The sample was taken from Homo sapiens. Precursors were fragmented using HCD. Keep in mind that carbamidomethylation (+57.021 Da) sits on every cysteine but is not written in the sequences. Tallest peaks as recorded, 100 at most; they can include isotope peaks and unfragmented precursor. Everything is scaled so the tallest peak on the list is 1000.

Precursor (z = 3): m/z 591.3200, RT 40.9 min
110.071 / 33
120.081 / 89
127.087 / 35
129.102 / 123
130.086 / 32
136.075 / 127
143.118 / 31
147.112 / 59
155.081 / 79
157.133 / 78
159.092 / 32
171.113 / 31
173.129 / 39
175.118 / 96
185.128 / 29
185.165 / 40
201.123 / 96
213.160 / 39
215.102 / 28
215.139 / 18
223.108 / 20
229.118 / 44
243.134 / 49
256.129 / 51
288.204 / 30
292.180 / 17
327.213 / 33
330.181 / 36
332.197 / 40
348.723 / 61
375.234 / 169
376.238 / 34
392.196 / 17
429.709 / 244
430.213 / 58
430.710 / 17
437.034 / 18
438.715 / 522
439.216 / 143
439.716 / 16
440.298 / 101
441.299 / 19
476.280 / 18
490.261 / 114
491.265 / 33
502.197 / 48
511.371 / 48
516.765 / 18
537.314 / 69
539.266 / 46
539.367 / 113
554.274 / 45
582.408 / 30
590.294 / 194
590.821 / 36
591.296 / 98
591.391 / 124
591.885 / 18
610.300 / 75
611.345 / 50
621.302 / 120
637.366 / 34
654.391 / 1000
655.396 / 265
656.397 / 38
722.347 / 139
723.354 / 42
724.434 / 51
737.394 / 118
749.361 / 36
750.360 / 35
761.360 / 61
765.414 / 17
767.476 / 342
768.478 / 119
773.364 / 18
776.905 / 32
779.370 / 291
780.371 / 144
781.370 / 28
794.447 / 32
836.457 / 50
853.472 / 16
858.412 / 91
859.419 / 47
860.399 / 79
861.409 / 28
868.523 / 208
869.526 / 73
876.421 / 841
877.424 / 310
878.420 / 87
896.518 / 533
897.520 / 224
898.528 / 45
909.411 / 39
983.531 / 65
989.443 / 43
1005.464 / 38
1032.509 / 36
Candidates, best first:
1) RAVLVDLEPGTMDSIR, 90%
Modified residues: none | Molecular formula: C75H130N22O25S | Calculated monoisotopic mass: 1770.9298 Da | Intensity explained: 76% | Measured neutral mass: 1770.938 Da
Ion assignments:
| m/z | ion |
|---|---|
| 127.087 | int PG-CO |
| 143.118 | int AV-CO |
| 155.081 | int PG |
| 171.113 | int AV |
| 173.129 | int SI-CO |
| 175.118 | y1 |
| 185.165 | int VL-CO |
| 201.123 | int SI |
| 213.160 | int VL |
| 215.102 | int VD |
| 215.139 | int LE-CO |
| 229.118 | int DL |
| 243.134 | int LE |
| 256.129 | int PGT |
| 288.204 | y2 |
| 327.213 | b3 |
| 375.234 | y3 |
| 376.238 | y3+i |
| 429.709 | y8-H2O(2+) |
| 430.213 | y8-H2O(2+)+i |
| 430.710 | y8-H2O(2+)+2i |
| 438.715 | y8(2+) |
| 439.216 | y8(2+)+i |
| 439.716 | y8(2+)+2i |
| 440.298 | b4 |
| 441.299 | b4+i |
| 490.261 | y4 |
| 491.265 | y4+i |
| 502.197 | int PGTMD |
| 511.371 | a5 |
| 539.367 | b5 |
| 621.302 | y5 |
| 637.366 | b6-NH3 |
| 654.391 | b6 |
| 655.396 | b6+i |
| 656.397 | b6+2i |
| 722.347 | y6 |
| 723.354 | y6+i |
| 761.360 | y7-H2O |
| 767.476 | b7 |
| 768.478 | b7+i |
| 779.370 | y7 |
| 780.371 | y7+i |
| 781.370 | y7+2i |
| 858.412 | y8-H2O |
| 859.419 | y8-H2O+i |
| 868.523 | a8 |
| 869.526 | a8+i |
| 876.421 | y8 |
| 877.424 | y8+i |
| 878.420 | y8+2i |
| 896.518 | b8 |
| 897.520 | b8+i |
| 898.528 | b8+2i |
| 1005.464 | y9 |